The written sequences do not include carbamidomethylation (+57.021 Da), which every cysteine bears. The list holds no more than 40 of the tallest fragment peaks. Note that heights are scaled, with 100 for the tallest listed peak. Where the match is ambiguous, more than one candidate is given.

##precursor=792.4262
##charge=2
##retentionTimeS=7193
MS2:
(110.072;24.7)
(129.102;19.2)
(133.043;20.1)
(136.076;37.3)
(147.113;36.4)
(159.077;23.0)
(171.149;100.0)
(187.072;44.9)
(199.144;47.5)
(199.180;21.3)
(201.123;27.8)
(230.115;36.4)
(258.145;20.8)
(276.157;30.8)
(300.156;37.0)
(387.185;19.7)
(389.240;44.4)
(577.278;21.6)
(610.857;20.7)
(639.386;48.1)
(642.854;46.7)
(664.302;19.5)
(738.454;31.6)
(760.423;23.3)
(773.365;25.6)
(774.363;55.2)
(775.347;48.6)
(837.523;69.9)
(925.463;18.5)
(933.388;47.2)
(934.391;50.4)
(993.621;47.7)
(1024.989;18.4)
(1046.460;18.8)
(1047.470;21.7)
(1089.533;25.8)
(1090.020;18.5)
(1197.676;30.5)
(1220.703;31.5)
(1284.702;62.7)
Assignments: y1 +K (147.11), y2 +E (276.16), y3 +I (389.24), y5 +HI (639.39), y6 +V (738.45), y7 +V (837.52), y9 +GV (993.62), y11 +GM[+15.9949] (1197.68), y12 +S (1284.70), y12++ (642.85), b2 +DA (187.07), b3 +I (300.16), b4 +S (387.19), y1-H2O (129.10), y2-H2O (258.15), y12-CH4SO (1220.70), y12-CH4SO++ (610.86), a2 (159.08), internal-VV-CO (171.15), internal-VV (199.14), internal-IS (201.12), imm. H (110.07)
Candidates:
  DAISGM[+15.9949]GVVVHIIEK, near certain, 99%
Calculated mass: 1582.8389 Da
Precursor mass error: -0.7 ppm
Protein match: Proteasome subunit beta type-3 (PSMB3, A0A8V0ZNX9)
Organism: Gallus gallus
Measured neutral mass: 1582.838 Da
Residues whose order the peaks leave open: D1-A2, G5-M6, G7-V8, H11-I12

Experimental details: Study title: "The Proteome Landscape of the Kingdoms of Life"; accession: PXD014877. Conditions of this sample: organism: Gallus gallus; fraction: high-pH fraction 7. Proteins were subjected to digestion with trypsin. The measurements used Q Exactive as the mass spectrometer and HCD for fragmentation.